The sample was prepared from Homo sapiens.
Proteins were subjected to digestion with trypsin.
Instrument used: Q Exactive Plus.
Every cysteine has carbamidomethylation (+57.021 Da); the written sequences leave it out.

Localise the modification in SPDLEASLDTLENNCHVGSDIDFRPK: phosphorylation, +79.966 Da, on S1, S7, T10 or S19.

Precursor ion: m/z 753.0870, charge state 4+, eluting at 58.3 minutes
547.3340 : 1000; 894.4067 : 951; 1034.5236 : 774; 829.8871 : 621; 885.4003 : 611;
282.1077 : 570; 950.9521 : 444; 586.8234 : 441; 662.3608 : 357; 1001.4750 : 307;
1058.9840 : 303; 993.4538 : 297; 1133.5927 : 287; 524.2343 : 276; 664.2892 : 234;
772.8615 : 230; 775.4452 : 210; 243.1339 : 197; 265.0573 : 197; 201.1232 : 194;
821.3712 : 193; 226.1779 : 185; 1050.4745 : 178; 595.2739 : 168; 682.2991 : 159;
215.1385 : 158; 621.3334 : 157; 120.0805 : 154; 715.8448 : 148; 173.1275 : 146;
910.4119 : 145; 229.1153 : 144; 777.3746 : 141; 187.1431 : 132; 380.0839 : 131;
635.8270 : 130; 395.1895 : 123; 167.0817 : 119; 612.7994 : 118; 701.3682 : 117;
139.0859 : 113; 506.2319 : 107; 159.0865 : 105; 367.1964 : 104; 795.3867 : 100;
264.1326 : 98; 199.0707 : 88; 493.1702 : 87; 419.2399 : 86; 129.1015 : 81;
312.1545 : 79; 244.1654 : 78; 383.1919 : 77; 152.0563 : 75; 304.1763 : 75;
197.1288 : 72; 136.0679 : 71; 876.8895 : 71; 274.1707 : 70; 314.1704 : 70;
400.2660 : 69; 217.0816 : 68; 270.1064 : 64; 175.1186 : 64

ion(s): b_2 at 265.0573, b_3 at 380.0839 and b_4 at 493.1702 | fits: S1 | does not fit: S7. Ion evidence (b_2 at 265.0573, y_17++ at 1001.4750 and y_18++ at 1058.9840) fits S1, not T10. What is seen for y_14++ at 829.8871, y_15++ at 894.4067 and y_9 at 1034.5236 fits S1 and does not fit S19. Site = S1; peptide = S[+79.9663]PDLEASLDTLENNCHVGSDIDFRPK.

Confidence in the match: 0.99
Assignments:
- 120.08: F immonium
- 129.10: y_1-H2O
- 167.08: b_2-H3PO4
- 173.13: internal-SL-CO
- 187.14: internal-TL-CO
- 197.13: internal-TL-H2O
- 199.07: internal-DT-H2O
- 201.12: internal-SL
- 215.14: internal-TL
- 217.08: internal-DT
- 243.13: internal-LE
- 244.17: y_2
- 265.06: b_2
- 274.17: y_4++
- 282.11: b_3-H3PO4
- 304.18: internal-FR
- 314.17: internal-LEA
- 380.08: b_3
- 395.19: b_4-H3PO4
- 400.27: y_3
- 493.17: b_4
- 524.23: b_5-H3PO4
- 547.33: y_4
- 595.27: b_6-H3PO4
- 635.83: y_11++
- 662.36: y_5
- 682.30: b_7-H3PO4
- 715.84: y_12++
- 772.86: y_13++
- 775.45: y_6
- 795.39: b_8-H3PO4
- 821.37: y_14-NH3++
- 829.89: y_14++
- 885.40: y_15-H2O++
- 894.41: y_15++
- 910.41: b_9-H3PO4
- 950.95: y_16++
- 1001.48: y_17++
- 1034.52: y_9
- 1050.47: y_18-NH3++
- 1058.98: y_18++
- 1133.59: y_10